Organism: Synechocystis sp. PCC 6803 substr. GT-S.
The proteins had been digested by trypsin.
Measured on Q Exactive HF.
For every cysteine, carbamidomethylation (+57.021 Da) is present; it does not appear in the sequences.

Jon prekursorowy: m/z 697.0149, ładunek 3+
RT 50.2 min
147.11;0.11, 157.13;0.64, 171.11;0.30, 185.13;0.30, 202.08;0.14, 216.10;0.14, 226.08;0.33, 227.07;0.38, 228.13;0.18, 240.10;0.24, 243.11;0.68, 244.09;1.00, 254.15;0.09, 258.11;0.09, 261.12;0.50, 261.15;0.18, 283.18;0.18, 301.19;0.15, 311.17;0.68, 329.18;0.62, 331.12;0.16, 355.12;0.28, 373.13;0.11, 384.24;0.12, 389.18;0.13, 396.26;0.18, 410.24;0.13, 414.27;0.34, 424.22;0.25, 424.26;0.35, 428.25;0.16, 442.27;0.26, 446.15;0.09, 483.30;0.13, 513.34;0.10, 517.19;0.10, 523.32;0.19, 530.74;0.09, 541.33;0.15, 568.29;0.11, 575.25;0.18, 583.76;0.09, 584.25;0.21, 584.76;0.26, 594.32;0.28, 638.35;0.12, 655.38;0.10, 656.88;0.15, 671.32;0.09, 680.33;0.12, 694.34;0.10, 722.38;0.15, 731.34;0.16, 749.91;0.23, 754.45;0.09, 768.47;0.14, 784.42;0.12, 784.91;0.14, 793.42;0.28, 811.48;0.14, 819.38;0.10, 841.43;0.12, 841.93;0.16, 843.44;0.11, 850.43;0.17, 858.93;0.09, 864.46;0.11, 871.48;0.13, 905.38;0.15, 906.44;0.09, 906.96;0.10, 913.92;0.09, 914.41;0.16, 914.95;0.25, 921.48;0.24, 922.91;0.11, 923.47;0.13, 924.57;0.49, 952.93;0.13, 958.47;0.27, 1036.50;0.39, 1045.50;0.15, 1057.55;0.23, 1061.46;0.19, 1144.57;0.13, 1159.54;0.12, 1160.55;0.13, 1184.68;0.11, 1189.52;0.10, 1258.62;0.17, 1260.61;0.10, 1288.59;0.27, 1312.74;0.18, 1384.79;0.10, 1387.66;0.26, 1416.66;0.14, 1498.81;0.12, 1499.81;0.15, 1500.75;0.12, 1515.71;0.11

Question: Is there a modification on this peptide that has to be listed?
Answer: No.

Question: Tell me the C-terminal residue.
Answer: Asparagine (N)

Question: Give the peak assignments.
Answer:
mz,ion
261.12,y2
171.11,b2
228.13,b3
329.18,b4
442.27,b5
541.33,b6
655.38,b7
768.47,b8
924.57,b9
1184.68,b11
1312.74,b12
656.88,b12^2
1498.81,b14
749.91,b14^2
793.42,b15^2
850.43,b16^2
914.95,b17^2
243.11,y2-H2O
244.09,y2-NH3
373.13,y3-NH3
1416.66,y12-H2O
311.17,b4-H2O
424.26,b5-H2O
523.32,b6-H2O
638.35,b7-NH3
784.42,b15-H2O^2
784.91,b15-NH3^2
841.43,b16-H2O^2
841.93,b16-NH3^2
906.44,b17-NH3^2
301.19,a4
414.27,a5
513.34,a6
216.10,GGT internal
331.12,SNE internal
384.24,NIR internal
389.18,PYQ internal
428.25,TIVN internal
446.15,DSNE internal
483.30,VNIR internal
575.25,PYQAD internal
1499.81,b14 13C

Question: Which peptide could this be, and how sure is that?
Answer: LGGTIVNIRPYQADSNEQN
How sure: 99%

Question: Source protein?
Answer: Phycobilisome 8.9 kDa linker polypeptide, phycocyanin-associated, rod (cpcD, P73202), residues 65 to 83.

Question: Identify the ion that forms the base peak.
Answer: The ion at m/z 244.09 is y2-NH3, corresponding to the last 2 residues (QN), charge 1+ after loss of ammonia.

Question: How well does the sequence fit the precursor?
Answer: With a calculated m/z of 697.0151, the error comes to -0.3 ppm.

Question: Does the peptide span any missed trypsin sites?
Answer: There are none.